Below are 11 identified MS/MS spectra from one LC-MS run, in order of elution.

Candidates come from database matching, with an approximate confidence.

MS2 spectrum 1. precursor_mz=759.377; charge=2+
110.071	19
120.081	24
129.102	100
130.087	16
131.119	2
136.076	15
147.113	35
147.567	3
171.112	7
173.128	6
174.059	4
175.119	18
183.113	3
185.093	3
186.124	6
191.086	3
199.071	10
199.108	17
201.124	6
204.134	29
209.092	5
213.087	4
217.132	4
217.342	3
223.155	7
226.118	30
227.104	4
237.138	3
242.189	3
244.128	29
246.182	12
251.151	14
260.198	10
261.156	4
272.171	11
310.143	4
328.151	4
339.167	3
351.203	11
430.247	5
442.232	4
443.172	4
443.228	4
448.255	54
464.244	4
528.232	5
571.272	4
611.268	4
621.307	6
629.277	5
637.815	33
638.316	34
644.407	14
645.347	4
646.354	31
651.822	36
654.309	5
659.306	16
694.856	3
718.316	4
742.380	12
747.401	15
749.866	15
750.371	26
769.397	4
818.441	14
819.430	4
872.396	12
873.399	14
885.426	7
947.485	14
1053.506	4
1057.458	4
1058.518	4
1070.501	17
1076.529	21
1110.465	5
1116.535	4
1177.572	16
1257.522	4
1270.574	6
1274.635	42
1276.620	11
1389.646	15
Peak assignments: {"y1 +K": 147.113, "y2 +G": 204.134, "y3 +F": 351.203, "y4 +P": 448.255, "y6 +PT": 646.354, "y7 +T": 747.401, "y8 +A": 818.441, "y9 +E": 947.485, "y10 +E": 1076.529, "y11 +T": 1177.572, "y12 +P": 1274.635, "y12 2+": 637.815, "y13 +D": 1389.646, "b2 +KD": 244.128, "b4 +PT": 442.232, "b5 +E": 571.272, "b8 +EAT": 872.396, "b10 +PT": 1070.501, "y1-H2O": 129.102, "y1-NH3": 130.087, "y2-H2O": 186.124, "y4-H2O": 430.247, "y10-H2O": 1058.518, "b2-H2O": 226.118, "b2-NH3": 227.104, "prec-H2O 2+": 750.371, "int. PT-CO": 171.112, "int. DP-CO": 185.093, "int. PT": 199.108, "int. DP": 213.087, "int. PTE": 328.151, "int. PTPF": 443.228, "int. PTEEA": 528.232, "int. PTEEAT": 629.277, "imm. F": 120.081, "y12 2+ iso1": 638.316}
Ranking: {"KDPTEEATPTPFGK": "99%"}
PTMs: none

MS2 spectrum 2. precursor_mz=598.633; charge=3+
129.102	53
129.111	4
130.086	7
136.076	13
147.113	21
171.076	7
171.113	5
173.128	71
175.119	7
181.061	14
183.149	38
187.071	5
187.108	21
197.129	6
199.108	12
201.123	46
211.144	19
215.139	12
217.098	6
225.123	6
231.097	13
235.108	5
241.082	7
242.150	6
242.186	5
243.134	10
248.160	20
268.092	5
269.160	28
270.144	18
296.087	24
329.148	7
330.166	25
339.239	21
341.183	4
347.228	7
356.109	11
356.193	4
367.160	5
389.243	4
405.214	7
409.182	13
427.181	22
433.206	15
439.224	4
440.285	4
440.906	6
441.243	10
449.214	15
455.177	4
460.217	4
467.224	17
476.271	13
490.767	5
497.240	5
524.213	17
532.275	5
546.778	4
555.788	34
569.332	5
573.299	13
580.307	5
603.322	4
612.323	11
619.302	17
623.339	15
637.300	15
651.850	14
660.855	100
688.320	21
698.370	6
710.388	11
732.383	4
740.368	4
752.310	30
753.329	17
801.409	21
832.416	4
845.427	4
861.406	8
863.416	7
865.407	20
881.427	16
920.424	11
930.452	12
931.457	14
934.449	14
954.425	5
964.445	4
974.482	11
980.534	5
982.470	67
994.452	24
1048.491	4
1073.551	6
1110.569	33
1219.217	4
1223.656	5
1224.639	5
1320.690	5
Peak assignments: {"y1 +K": 147.113, "y2 +T": 248.160, "y3 +V": 347.228, "y4 +E": 476.271, "y5 +F": 623.339, "y7 +EE": 881.427, "y8 +T": 982.470, "y9 +K": 1110.569, "y9 2+": 555.788, "y10 +L": 1223.656, "y10 2+": 612.323, "y11 +P": 1320.690, "y11 2+": 660.855, "y12 2+ +V": 710.388, "y1-H2O": 129.102, "y1-NH3": 130.086, "y7-H2O": 863.416, "y9-H2O 2+": 546.778, "y10-H2O 2+": 603.322, "y11-H2O 2+": 651.850, "int. EVT": 330.166, "int. PLK": 339.239, "int. PLKT": 440.285, "int. PLKTE": 569.332, "int. PLKTEE": 698.370}
Ranking: {"[Carbamyl]-ESDVPLKTEEFEVTK": "99%"}
PTMs: carbamylation on the N-terminus

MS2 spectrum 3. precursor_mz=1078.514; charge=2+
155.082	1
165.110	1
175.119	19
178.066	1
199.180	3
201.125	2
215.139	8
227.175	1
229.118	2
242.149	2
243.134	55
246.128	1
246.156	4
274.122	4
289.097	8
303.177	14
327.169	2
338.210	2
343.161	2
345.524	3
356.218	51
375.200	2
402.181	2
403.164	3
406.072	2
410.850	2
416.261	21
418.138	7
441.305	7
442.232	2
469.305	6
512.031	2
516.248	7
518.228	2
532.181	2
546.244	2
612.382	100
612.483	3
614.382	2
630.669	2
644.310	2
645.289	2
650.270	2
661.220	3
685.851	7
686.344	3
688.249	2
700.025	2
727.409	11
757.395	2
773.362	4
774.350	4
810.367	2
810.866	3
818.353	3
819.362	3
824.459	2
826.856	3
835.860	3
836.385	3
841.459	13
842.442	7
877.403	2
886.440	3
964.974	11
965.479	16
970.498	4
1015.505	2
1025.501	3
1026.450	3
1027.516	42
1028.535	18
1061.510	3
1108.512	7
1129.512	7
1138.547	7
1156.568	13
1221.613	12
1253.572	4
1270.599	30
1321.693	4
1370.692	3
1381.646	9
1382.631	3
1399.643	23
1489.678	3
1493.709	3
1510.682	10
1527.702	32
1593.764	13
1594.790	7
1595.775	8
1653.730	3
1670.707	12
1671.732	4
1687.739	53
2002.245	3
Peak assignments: {"y1 +R": 175.119, "y2 +Q": 303.177, "y3 +L": 416.261, "y5 +PV": 612.382, "y6 +D": 727.409, "y7 +N": 841.459, "y8 +E": 970.498, "y9 +G": 1027.516, "y10 +E": 1156.568, "y11 +N": 1270.599, "y12 +E": 1399.643, "y13 +Q": 1527.702, "y14 +C[Carbamidomethyl]": 1687.739, "b2 +IE": 243.134, "b3 +L": 356.218, "b4 +I": 469.305, "b6 +C[Carbamidomethyl]Q": 757.395, "b7 +E": 886.440, "b9 +NE": 1129.512, "y10-H2O": 1138.547, "y11-NH3": 1253.572, "y12-H2O": 1381.646, "y13-NH3": 1510.682, "y14-NH3": 1670.707, "y14-NH3 2+": 835.860, "b3-H2O": 338.210, "a2": 215.139, "a4": 441.305, "int. LI-CO": 199.180, "int. LI": 227.175, "int. LQ": 242.149, "int. IC[Carbamidomethyl]-CO": 246.128, "int. IC[Carbamidomethyl]": 274.122, "int. C[Carbamidomethyl]Q": 289.097, "int. IC[Carbamidomethyl]Q": 402.181, "int. C[Carbamidomethyl]QE": 418.138, "int. ELIC[Carbamidomethyl]": 516.248, "int. C[Carbamidomethyl]QEN": 532.181}
Ranking: {"IELIC[Carbamidomethyl]QENEGENDPVLQR": "99%"}
PTMs: carbamidomethylation on C5

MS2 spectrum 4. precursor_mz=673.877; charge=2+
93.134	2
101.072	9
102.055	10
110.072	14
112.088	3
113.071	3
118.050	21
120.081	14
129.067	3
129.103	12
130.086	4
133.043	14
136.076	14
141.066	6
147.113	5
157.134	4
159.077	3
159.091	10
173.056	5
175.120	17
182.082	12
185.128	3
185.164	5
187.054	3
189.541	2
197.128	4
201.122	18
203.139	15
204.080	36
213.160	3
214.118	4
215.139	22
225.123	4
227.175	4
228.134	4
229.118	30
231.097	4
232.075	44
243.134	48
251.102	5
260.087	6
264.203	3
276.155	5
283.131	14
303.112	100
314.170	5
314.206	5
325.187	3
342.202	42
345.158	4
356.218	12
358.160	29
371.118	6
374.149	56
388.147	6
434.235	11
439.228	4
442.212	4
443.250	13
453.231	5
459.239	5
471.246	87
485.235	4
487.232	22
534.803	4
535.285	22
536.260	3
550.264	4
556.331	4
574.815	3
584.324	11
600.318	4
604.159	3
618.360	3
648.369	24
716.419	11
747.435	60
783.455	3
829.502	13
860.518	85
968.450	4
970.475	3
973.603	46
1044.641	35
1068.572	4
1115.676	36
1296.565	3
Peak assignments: {"y1 +R": 175.120, "y4 +TTG": 434.235, "y5 +T": 535.285, "y6 +L": 648.369, "y7 +V": 747.435, "y8 +I": 860.518, "y9 +I": 973.603, "y10 +A": 1044.641, "y11 +A": 1115.676, "b2 +C[Carbamidomethyl]A": 232.075, "b3 +A": 303.112, "b4 +A": 374.149, "b5 +I": 487.232, "b6 +I": 600.318, "a1": 133.043, "a2": 204.080, "a5": 459.239, "int. TG-H2O": 141.066, "int. AI-CO": 157.134, "int. TG": 159.077, "int. AI": 185.128, "int. IV-CO": 185.164, "int. LT-H2O": 197.128, "int. IV": 213.160, "int. AAA": 214.118, "int. LT": 215.139, "int. II": 227.175, "int. VLT": 314.206, "imm. R-NH3": 112.088}
Ranking: {"C[Carbamidomethyl]AAAIIVLTTTGR": "99%"}
PTMs: carbamidomethylation on C1

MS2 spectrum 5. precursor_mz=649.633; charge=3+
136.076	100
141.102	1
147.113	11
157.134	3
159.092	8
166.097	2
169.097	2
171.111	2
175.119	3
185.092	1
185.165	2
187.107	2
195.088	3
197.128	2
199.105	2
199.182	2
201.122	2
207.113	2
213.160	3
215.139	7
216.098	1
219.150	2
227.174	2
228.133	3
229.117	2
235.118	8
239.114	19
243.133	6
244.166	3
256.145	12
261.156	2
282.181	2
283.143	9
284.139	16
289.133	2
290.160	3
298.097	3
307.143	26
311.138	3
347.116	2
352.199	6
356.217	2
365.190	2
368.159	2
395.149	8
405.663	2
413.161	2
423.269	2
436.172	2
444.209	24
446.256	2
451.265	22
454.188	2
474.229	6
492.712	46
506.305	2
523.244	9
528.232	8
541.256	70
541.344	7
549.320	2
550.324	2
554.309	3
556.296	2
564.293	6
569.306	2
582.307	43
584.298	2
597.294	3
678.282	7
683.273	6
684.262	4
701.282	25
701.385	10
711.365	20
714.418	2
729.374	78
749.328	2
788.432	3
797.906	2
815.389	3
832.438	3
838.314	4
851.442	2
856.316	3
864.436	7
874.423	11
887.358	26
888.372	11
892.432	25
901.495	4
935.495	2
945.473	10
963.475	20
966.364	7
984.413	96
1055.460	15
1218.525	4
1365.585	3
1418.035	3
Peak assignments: {"y1 +K": 147.113, "y2 +C[Carbamidomethyl]": 307.143, "y3 +H": 444.209, "y4 +P": 541.256, "y5 +C[Carbamidomethyl]": 701.282, "y6 +W": 887.358, "y7 +P": 984.413, "y7 2+": 492.712, "y8 +A": 1055.460, "y8 2+": 528.232, "y9 +Y": 1218.525, "y10 +F": 1365.585, "b2 +HT": 239.114, "b3 +L": 352.199, "b4 +V": 451.265, "b5 +M": 582.307, "b6 +F": 729.374, "b6 2+": 365.190, "b7 +Y": 892.432, "b8 +A": 963.475, "y2-H2O": 289.133, "y4-H2O": 523.244, "y5-NH3": 684.262, "b5-H2O": 564.293, "b6-H2O": 711.365, "b7-H2O": 874.423, "b8-H2O": 945.473, "a4": 423.269, "a5": 554.309, "int. AP-CO": 141.102, "int. AP": 169.097, "int. LV-CO": 185.165, "int. TL-H2O": 197.128, "int. LV": 213.160, "int. TL": 215.139, "int. PH": 235.118, "int. PW-CO": 256.145, "int. FY-CO": 283.143, "int. PW": 284.139, "int. HC[Carbamidomethyl]": 298.097, "int. FY": 311.138, "int. WC[Carbamidomethyl]": 347.116, "int. C[Carbamidomethyl]PH": 395.149, "int. PWC[Carbamidomethyl]PH": 678.282, "int. PWC[Carbamidomethyl]PHC[Carbamidomethyl]": 838.314, "imm. Y": 136.076, "imm. W": 159.092}
Ranking: {"HTLVMFYAPWC[Carbamidomethyl]PHC[Carbamidomethyl]K": "99%"}
PTMs: carbamidomethylation on C11 and carbamidomethylation on C14

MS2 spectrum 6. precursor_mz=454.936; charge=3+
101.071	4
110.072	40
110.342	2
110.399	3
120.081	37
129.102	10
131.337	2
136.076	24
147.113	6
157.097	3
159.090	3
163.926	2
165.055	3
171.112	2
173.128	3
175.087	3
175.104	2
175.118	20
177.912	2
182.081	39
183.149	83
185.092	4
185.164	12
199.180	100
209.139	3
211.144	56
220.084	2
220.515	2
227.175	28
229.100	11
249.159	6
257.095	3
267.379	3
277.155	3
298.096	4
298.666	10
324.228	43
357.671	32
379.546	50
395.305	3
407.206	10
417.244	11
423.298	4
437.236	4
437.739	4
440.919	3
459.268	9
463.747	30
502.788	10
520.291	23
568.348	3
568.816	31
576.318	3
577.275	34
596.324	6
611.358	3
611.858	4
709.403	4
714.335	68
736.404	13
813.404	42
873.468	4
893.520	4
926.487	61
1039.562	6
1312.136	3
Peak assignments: {"y1 +R": 175.118, "y3 +LE": 417.244, "y4 +C[Carbamidomethyl]": 577.275, "y5 +H": 714.335, "y5 2+": 357.671, "y6 +V": 813.404, "y6 2+": 407.206, "y7 +L": 926.487, "y7 2+": 463.747, "y8 +I": 1039.562, "y8 2+": 520.291, "y9 2+ +P": 568.816, "y9 3+": 379.546, "b2 +IL": 227.175, "b3 +P": 324.228, "a2": 199.180, "int. LP-CO": 183.149, "int. LP": 211.144, "int. HC[Carbamidomethyl]": 298.096, "int. PILV": 423.298, "imm. H": 110.072}
Ranking: {"ILPILVHC[Carbamidomethyl]LER": "99%"}
PTMs: carbamidomethylation on C8

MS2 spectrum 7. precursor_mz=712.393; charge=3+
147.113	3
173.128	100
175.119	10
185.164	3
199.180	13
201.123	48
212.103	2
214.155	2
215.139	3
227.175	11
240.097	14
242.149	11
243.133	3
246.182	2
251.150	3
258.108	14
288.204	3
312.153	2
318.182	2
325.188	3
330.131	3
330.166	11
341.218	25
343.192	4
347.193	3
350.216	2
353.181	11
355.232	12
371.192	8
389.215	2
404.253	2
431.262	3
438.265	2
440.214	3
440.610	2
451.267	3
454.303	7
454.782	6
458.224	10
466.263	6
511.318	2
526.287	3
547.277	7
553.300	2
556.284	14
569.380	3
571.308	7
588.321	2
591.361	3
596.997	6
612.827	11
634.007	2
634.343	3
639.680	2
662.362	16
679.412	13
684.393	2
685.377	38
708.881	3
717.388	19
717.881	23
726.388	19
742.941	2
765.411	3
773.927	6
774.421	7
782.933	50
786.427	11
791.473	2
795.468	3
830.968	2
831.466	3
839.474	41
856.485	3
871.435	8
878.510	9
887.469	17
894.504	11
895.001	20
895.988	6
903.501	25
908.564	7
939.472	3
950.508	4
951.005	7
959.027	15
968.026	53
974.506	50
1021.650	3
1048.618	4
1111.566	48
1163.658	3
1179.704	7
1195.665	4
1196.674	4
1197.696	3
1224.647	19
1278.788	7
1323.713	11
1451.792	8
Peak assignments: {"y1 +R": 175.119, "y2 +I": 288.204, "y3 +Y": 451.267, "y4 +H": 588.321, "y5 +P": 685.377, "y5 2+": 343.192, "y6 +T": 786.427, "y7 +T": 887.469, "y8 +S": 974.506, "y9 +H": 1111.566, "y9 2+": 556.284, "y10 +L": 1224.647, "y10 2+": 612.827, "y11 +V": 1323.713, "y11 2+": 662.362, "y12 2+ +Q": 726.388, "y13 2+ +L": 782.933, "y14 2+ +L": 839.474, "y15 2+ +Q": 903.501, "y16 2+ +E": 968.026, "b2 +SL": 201.123, "b3 +E": 330.166, "b4 +Q": 458.224, "b5 +L": 571.308, "b6 +L": 684.393, "b14 2+": 774.421, "y9-H2O 2+": 547.277, "y12-NH3 2+": 717.881, "y13-H2O 2+": 773.927, "y14-NH3 2+": 830.968, "y15-NH3 2+": 895.001, "y16-H2O 2+": 959.027, "b3-H2O": 312.153, "b4-H2O": 440.214, "b5-H2O": 553.300, "b13-NH3 2+": 717.388, "b14-H2O 2+": 765.411, "a2": 173.128, "int. LL-CO": 199.180, "int. QL-CO": 214.155, "int. LE-CO": 215.139, "int. LL": 227.175, "int. EQ-H2O": 240.097, "int. QL": 242.149, "int. LE": 243.133, "int. LH": 251.150, "int. EQ": 258.108, "int. LQV": 341.218, "int. VLH": 350.216, "int. LEQ-H2O": 353.181, "int. QLL": 355.232, "int. LEQ": 371.192, "int. LLQV": 454.303, "y14-NH3 2+ iso1": 831.466}
Ranking: {"SLEQLLQVLHSTTPHYIR": "99%"}
PTMs: none

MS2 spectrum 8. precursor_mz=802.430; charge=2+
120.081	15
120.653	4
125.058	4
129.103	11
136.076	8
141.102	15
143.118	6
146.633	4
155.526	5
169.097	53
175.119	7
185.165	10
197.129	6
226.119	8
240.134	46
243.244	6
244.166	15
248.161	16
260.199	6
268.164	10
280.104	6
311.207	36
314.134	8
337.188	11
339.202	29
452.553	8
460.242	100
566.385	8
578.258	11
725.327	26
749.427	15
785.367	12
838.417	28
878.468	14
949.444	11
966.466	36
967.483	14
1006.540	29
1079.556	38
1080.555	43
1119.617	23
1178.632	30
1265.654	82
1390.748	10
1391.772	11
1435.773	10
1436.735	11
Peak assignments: {"y2 +PK": 244.166, "y5 +C[Carbamidomethyl]SS": 578.258, "y6 +F": 725.327, "y7 +L": 838.417, "y8 +Q": 966.466, "y9 +L": 1079.556, "y10 +V": 1178.632, "y11 +S": 1265.654, "y13 +AV": 1435.773, "b2 +AP": 169.097, "b3 +A": 240.134, "b4 +V": 339.202, "y1-H2O": 129.103, "y8-NH3": 949.444, "b8-NH3": 749.427, "a2": 141.102, "a4": 311.207, "int. PAV": 268.164, "imm. F": 120.081, "y9 iso1": 1080.555}
Ranking: {"APAVSVLQLFC[Carbamidomethyl]SSPK": "99%"}
PTMs: carbamidomethylation on C11

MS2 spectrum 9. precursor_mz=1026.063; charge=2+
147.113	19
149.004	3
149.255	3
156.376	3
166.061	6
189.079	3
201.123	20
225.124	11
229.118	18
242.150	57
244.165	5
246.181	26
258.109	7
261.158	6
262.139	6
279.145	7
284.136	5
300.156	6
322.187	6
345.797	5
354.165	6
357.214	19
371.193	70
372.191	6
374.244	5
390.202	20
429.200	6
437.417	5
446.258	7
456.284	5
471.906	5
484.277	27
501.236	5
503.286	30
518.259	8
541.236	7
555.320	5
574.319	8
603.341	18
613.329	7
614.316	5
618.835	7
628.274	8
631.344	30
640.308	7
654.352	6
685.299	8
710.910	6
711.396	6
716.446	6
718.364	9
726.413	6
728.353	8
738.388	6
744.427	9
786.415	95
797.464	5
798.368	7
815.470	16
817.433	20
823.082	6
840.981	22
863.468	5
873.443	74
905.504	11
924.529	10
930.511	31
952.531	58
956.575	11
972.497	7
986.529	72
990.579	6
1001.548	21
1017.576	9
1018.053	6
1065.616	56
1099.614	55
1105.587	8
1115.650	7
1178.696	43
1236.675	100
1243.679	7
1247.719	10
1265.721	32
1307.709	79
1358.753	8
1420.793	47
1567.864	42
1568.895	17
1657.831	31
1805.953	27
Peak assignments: {"y1 +K": 147.113, "y2 +V": 246.181, "y4 +AE": 446.258, "y5 +G": 503.286, "y7 +PW": 786.415, "y8 +S": 873.443, "y9 +L": 986.529, "y10 +I": 1099.614, "y11 +H": 1236.675, "y11 2+": 618.835, "y12 +A": 1307.709, "y12 2+": 654.352, "y13 +L": 1420.793, "y13 2+": 710.910, "y14 +F": 1567.864, "y15 2+ +L": 840.981, "y16 2+ +E": 905.504, "b2 +LQ": 242.150, "b3 +E": 371.193, "b4 +L": 484.277, "b5 +F": 631.344, "b6 +L": 744.427, "b7 +A": 815.470, "b8 +H": 952.531, "b9 +I": 1065.616, "b10 +L": 1178.696, "b11 +S": 1265.721, "b16": 1805.953, "y3-H2O": 357.214, "b2-NH3": 225.124, "b3-NH3": 354.165, "b5-H2O": 613.329, "b5-NH3": 614.316, "b6-H2O": 726.413, "b7-H2O": 797.464, "b11-H2O": 1247.719, "a4": 456.284, "a8": 924.529, "int. LS": 201.123, "int. EV": 229.118, "int. QE": 258.109, "int. LF": 261.158, "int. AEV": 300.156, "int. LAH": 322.187, "int. ELF-H2O": 372.191, "int. LFL": 374.244, "int. ELF": 390.202, "int. QELF": 518.259, "int. PWGAEV": 640.308}
Ranking: {"LQELFLAHILSPWGAEVK": "90%"}
PTMs: none

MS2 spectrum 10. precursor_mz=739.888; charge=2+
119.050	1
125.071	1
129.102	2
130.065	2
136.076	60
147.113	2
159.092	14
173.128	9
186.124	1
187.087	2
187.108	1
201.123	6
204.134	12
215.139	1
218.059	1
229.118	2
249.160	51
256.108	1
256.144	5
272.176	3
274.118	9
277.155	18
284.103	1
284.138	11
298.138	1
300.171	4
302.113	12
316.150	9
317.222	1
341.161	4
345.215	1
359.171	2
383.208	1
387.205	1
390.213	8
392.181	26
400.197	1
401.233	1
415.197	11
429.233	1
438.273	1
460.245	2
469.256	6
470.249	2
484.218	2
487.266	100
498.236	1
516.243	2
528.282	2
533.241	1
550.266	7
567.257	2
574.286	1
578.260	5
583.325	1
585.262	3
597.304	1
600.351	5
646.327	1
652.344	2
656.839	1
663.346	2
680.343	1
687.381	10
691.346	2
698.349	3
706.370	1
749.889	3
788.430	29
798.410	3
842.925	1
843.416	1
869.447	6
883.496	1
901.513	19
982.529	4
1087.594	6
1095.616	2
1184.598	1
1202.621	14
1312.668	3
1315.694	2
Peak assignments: {"y1 +K": 147.113, "y2 +G": 204.134, "y3 +W": 390.213, "y4 +P": 487.266, "y5 +I": 600.351, "y6 +S": 687.381, "y7 +T": 788.430, "y8 +L": 901.513, "y9 +W": 1087.594, "y10 +D": 1202.621, "y11 +L": 1315.694, "b2 +YL": 277.155, "b3 +D": 392.181, "b4 +W": 578.260, "b5 +L": 691.346, "y1-H2O": 129.102, "y2-H2O": 186.124, "y2-NH3": 187.108, "y4-H2O": 469.256, "y5-NH3": 583.325, "y8-H2O": 883.496, "a2": 249.160, "a4": 550.266, "a5": 663.346, "int. SI-CO": 173.128, "int. SI": 201.123, "int. LT": 215.139, "int. LD": 229.118, "int. PW-CO": 256.144, "int. WL-CO": 272.176, "int. DW-CO": 274.118, "int. PW": 284.138, "int. WL": 300.171, "int. DW": 302.113, "int. PWG": 341.161, "int. LDW": 415.197, "int. DWLT": 516.243, "int. LDWL": 528.282, "imm. Y": 136.076, "imm. W": 159.092}
Ranking: {"YLDWLTSIPWGK": "99%"}
PTMs: none

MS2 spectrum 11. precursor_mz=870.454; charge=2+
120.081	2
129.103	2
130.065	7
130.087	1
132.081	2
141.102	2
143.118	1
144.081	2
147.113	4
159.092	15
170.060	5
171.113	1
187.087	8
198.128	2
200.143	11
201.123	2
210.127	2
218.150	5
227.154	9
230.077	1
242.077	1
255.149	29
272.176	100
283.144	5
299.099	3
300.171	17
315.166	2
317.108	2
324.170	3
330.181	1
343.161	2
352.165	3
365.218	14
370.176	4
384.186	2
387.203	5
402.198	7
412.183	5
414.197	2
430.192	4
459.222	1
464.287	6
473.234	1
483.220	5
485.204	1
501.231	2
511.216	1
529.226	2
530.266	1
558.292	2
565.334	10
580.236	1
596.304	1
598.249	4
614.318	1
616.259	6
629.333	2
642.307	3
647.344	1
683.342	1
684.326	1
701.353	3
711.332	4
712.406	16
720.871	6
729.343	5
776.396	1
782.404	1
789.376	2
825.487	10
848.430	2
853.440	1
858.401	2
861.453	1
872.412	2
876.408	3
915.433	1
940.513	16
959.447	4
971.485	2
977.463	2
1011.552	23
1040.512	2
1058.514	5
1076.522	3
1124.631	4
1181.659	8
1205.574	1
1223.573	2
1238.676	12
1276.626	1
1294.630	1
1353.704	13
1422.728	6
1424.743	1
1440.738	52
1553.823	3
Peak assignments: {"y1 +K": 147.113, "y2 +A": 218.150, "y3 +F": 365.218, "y4 +V": 464.287, "y5 +T": 565.334, "y6 +F": 712.406, "y7 +I": 825.487, "y8 +D": 940.513, "y9 +A": 1011.552, "y10 +L": 1124.631, "y11 +G": 1181.659, "y12 +G": 1238.676, "y13 +N[Deamidated]": 1353.704, "y14 +S": 1440.738, "y14 2+": 720.871, "y15 +I": 1553.823, "b2 +WI": 300.171, "b3 +S": 387.203, "b12": 1276.626, "y1-H2O": 129.103, "y1-NH3": 130.087, "y2-NH3": 201.123, "y14-H2O": 1422.728, "b4-NH3": 485.204, "a2": 272.176, "prec-H2O 2+": 861.453, "int. GL-CO": 143.118, "int. GL": 171.113, "int. N[Deamidated]GG": 230.077, "int. SN[Deamidated]GG": 317.108, "int. N[Deamidated]GGL": 343.161, "imm. F": 120.081, "imm. W": 159.092}
Ranking: {"WISN[Deamidated]GGLADIFTVFAK": "99%"}
PTMs: deamidation on N4

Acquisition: The origin of the sample is Homo sapiens. Recorded for this sample: run type: fraction series; strain: Hep3B; material: cells; health: hepatocellular carcinoma; method: Q Exactive, data-dependent LC-MS/MS; fraction: fraction 21. Fragmentation by HCD.